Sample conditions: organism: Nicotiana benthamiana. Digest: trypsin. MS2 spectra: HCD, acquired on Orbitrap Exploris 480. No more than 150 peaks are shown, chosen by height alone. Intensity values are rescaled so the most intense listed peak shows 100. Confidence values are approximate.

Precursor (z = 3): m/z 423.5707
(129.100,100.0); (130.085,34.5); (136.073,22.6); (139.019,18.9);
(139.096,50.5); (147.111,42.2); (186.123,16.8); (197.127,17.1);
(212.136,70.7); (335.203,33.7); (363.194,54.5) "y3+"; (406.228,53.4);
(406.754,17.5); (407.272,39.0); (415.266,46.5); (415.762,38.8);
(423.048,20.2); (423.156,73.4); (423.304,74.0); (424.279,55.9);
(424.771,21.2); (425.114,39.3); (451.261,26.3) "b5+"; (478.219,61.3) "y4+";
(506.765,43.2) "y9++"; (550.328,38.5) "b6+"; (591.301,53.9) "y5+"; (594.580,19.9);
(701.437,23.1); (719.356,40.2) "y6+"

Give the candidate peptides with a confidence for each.
AGKPPVQIDTSR [99%]